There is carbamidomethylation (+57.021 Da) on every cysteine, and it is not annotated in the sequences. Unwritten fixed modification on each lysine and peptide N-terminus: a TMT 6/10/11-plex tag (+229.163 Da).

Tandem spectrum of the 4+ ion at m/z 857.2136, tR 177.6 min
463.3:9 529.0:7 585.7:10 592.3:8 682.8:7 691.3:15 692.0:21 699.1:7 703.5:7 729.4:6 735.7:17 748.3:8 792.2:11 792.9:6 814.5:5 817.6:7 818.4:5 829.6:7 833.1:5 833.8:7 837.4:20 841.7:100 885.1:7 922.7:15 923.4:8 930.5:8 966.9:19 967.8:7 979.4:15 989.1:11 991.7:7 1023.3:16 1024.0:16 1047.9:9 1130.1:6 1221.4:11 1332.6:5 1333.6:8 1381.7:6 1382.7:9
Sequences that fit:
- LVM(ox)GGPQQLYHLDAYIPLQINSHESK (0.90)
Modified residues: oxidation on M3 | Matched intensity: 39% | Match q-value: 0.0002 | Measured neutral mass: 3424.825 Da | Stretches of unproven order: L1-G5, P6-Y10, D13-A14, P17-I20, N21-S22, S25-K26
Marked peaks: y2 (463.3); y3 (592.3); y4 (729.4); y6 (930.5); y10 (1381.7); y10++ (691.3); y11++ (748.3); y12++ (829.6); y14++ (922.7); y15++ (979.4); y16++ (1047.9); b5 (703.5); b10 (1332.6); b11++ (735.7); b12++ (792.2); b14++ (885.1); b15++ (966.9); b16++ (1023.3)

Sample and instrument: The sample was taken from Homo sapiens. Proteolytic enzyme: trypsin. Instrument and fragmentation method: Orbitrap Fusion Lumos, CID. Low-resolution MS/MS; allow 0.5 m/z on fragment masses.